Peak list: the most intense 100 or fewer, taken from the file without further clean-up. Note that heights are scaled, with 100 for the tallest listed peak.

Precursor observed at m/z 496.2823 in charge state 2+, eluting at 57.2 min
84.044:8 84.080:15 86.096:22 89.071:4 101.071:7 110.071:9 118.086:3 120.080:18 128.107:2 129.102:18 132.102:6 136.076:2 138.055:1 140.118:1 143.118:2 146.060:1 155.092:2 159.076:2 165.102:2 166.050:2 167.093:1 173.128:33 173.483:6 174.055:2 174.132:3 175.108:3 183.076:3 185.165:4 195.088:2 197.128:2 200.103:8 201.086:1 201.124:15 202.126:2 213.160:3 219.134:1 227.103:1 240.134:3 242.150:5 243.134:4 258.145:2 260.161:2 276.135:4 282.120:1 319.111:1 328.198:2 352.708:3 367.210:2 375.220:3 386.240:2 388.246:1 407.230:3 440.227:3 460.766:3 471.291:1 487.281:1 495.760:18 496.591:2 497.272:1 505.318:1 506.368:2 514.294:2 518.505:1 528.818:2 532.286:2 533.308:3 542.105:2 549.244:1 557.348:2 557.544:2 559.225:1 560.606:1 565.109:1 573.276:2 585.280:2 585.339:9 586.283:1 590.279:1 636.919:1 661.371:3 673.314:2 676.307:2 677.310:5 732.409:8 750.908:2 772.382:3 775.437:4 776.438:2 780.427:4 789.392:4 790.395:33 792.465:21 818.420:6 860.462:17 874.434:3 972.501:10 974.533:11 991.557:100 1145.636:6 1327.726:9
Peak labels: 132.102 is y1 | 260.161 is y2 | 407.230 is y3 | 792.465 is y7 | 460.766 is y8++ | 200.103 is b2 | 328.198 is b3 | 585.339 is b6 | 732.409 is b7 | 860.462 is b8 | 242.150 is y2-H2O | 243.134 is y2-NH3 | 775.437 is y7-NH3 | 183.076 is b2-NH3 | 487.281 is precursor-H2O++ | 991.557 is precursor | 240.134 is int. TGV-H2O | 258.145 is int. TGV | 386.240 is int. KTGV | 84.044 is imm. Q-NH3 | 84.080 is imm. K-NH3 | 86.096 is imm. L/I | 101.071 is imm. Q | 120.080 is imm. F | 776.438 is y7-NH3 M+1
Candidates, best first:
  AQKTGVFQL - 99%
Modified residues: none | Chemical formula: C45H74N12O13 | Explained intensity: 47% | Bonds covered: 6 of 8 | Neutral mass: 990.550 Da

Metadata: Species sampled: Homo sapiens. The sample: run type: fraction series; strain: SK-N-MC expressing HLA-A*02:01; material: cells; health: Ewing sarcoma; treatment: untreated; extract: HLA class I peptides (bb7.2 immunoprecipitation); fraction: 2. Protease treatment was omitted before the peptides were measured. Analysis was carried out on Orbitrap Fusion.